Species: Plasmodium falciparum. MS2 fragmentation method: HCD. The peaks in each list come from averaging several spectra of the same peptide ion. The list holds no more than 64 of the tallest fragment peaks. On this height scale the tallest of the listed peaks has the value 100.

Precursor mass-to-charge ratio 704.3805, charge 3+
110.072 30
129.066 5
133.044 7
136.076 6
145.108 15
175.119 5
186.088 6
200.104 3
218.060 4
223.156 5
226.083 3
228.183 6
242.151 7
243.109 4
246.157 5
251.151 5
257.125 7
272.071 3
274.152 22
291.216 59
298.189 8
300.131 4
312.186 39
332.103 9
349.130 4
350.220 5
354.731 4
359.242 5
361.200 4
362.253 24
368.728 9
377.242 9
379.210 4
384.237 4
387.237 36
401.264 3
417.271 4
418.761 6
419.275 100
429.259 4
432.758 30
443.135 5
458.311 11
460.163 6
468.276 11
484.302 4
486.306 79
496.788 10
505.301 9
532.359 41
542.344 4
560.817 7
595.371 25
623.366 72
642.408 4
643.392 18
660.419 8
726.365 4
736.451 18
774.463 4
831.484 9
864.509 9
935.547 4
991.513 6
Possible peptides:
* [+144.1021]-EIVHIQAGQC[+57.0215]GNQIGAK[+144.1021]	70%
* [+144.1021]-EIVHLQAGQC[+57.0215]GNQIGAK[+144.1021]	30%
Peak annotations, taking the likeliest candidate: 419.28 = y3, 486.31 = b3, 623.37 = b4, 291.22 = y1, 532.36 = y4, 312.19 = b4^2, 387.24 = b2, 110.07 = imm H, 432.76 = b6^2, 595.37 = a4, 362.25 = y2, 274.15 = b1, 736.45 = b5, 643.39 = y5-NH3, 145.11 = intact tag, 458.31 = a3, 468.28 = b7^2, 496.79 = b8^2, 332.10 = int. C[+57.0215]GN, 368.73 = b5^2, 831.48 = y7, 864.51 = b6, 660.42 = y5, 560.82 = b9^2, 133.04 = imm C(cam), 257.13 = int. QAG, 242.15 = int. IQ, 460.16 = int. QC[+57.0215]GN, 991.51 = y8, 186.09 = int. GQ, 129.07 = int. AG, 246.16 = a1, 251.15 = int. HI, 223.16 = int. HI-CO, 350.22 = int. IVH, 359.24 = a2, 726.37 = b12^2, 243.11 = int. NQ, 218.06 = int. C[+57.0215]G, 935.55 = b7, 379.21 = int. HIQ, 300.13 = int. GNQ, 774.46 = y6, 401.26 = y3-H2O, 200.10 = int. QA